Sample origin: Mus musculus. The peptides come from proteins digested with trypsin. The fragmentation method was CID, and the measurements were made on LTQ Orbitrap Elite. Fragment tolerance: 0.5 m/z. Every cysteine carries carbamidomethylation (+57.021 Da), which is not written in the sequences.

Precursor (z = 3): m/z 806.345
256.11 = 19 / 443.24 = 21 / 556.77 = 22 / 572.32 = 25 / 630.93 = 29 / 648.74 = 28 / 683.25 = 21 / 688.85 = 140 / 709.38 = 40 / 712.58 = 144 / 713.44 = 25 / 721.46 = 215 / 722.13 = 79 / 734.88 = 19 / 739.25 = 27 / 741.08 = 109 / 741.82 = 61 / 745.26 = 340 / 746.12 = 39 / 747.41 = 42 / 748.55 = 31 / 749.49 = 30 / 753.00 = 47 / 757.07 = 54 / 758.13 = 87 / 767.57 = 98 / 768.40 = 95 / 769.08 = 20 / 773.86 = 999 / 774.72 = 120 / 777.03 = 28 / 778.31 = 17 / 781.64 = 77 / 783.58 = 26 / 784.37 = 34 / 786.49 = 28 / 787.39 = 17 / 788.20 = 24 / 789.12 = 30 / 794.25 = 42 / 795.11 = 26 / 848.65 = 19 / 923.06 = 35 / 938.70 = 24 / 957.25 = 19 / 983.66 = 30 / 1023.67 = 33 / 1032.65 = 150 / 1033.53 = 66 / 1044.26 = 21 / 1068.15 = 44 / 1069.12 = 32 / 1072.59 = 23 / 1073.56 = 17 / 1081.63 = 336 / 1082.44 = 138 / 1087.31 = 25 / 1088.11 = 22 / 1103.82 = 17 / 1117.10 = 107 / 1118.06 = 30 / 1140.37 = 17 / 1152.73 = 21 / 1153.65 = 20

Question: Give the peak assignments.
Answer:
443.24  y4
572.32  y5 +E
556.77  y9^2
1081.63  y18^2
721.46  y18^3
1117.10  y19^2 +A
745.26  y19^3
1152.73  y20^2 +A
758.13  b20^3
648.74  y11-H3PO4^2
1068.15  y19-H3PO4^2
712.58  y19-H3PO4^3
1087.31  b20-H3PO4^2
1032.65  y18-H3PO4^2 or y17^2
773.86  precursor-H3PO4^3

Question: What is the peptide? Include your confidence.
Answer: IAAPELQKGDS[Phospho]DS[Phospho]EEDEPAKK - 99%

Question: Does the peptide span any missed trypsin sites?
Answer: n = 2; after K8 and K20.

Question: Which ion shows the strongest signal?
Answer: m/z 773.86 represents precursor-H3PO4^3, namely the whole peptide after loss of phosphoric acid.